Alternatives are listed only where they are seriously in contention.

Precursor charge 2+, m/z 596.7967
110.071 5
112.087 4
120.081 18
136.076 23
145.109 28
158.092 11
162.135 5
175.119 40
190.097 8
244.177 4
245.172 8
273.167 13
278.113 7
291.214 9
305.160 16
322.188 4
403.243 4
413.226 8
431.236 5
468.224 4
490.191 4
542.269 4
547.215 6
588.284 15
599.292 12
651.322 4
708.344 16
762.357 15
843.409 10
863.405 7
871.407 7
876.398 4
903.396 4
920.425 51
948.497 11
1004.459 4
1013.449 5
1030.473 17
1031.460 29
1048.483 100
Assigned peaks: y8 = 920.425, y1 = 175.119, intact tag = 145.109, Y immonium = 136.076, F immonium = 120.081, y2-NH3 = 305.160, b6 = 708.344, p-NH3++ = 588.284, y6 = 762.357, b1 = 273.167, y5 = 599.292, y1-NH3 = 158.092, a7 = 843.409, a1 = 245.172, b3-H2O = 413.226, y7 = 863.405, int(YGG) = 278.113, b7 = 871.407, b3 = 431.236, y2 = 322.188, y3-NH3 = 468.224, R-NH3 immonium = 112.087, a3 = 403.243, y4 = 542.269, b5 = 651.322, y8-NH3 = 903.396
Sequences that fit:
#1 [iTRAQ4plex]-QGTYGGYFR: 0.99
PTMs: an iTRAQ 4-plex tag on the N-terminus | Elemental formula: C52[13C]3H77N14[15N]O15 | Precursor mass error: -0.5 ppm | Matched intensity: 62% | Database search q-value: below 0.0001 | Source protein: Eukaryotic translation initiation factor 3 subunit C (Eif3c, Q8R1B4) | Residues: 876-884 | Protein's organism: Mus musculus | Precursor neutral mass: 1191.579 Da | Order not shown by the fragments: none

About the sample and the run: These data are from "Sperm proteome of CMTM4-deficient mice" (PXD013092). The sample was prepared from Mus musculus. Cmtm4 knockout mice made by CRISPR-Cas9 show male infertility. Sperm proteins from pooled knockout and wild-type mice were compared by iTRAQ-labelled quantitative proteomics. Proteolytic enzyme: trypsin. Measurements were performed with Q Exactive as the instrument.